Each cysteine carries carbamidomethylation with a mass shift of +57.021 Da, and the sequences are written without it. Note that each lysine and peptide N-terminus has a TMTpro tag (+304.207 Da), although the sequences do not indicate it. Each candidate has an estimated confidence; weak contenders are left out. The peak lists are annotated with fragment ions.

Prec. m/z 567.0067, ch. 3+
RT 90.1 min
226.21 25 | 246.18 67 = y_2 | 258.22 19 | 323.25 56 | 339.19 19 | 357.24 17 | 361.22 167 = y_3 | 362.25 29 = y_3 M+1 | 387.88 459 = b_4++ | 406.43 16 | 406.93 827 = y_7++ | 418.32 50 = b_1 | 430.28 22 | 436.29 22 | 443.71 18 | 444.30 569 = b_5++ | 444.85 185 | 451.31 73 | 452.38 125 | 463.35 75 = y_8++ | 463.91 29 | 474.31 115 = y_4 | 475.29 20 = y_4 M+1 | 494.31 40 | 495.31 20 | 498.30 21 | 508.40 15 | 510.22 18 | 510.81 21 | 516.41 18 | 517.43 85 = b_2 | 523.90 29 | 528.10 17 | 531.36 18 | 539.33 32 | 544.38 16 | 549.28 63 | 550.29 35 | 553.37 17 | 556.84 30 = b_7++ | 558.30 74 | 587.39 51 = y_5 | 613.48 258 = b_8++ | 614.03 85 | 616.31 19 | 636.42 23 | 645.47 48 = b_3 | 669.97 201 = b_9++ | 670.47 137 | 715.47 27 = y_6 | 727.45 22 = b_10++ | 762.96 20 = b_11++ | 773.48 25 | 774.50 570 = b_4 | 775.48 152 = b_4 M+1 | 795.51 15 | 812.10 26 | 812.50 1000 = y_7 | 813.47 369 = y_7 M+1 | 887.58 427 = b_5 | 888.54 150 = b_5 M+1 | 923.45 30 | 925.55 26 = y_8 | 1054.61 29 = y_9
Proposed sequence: IVQELPQLLDAR
Posterior probability: 0.99
Mass error: -1.1 ppm
Share of listed intensity explained: 80%
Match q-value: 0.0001
Precursor neutral mass: 1697.998 Da
Residues whose order the peaks leave open: none

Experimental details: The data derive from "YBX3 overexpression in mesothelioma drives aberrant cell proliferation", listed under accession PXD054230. Organism(s): Homo sapiens. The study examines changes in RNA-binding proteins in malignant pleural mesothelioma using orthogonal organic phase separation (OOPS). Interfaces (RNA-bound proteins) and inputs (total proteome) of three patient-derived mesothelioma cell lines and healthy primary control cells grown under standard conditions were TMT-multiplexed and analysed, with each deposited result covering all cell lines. Conditions of this sample: material: cultured cells; mixed conditions: mesothelioma patient-derived cell lines 7T, 8T, 13T and healthy primary control cells. Enzymatic digestion was performed using trypsin. Recorded with CID fragmentation (instrument: Orbitrap Fusion Lumos). The fragment scans are low resolution (about ±0.5 m/z).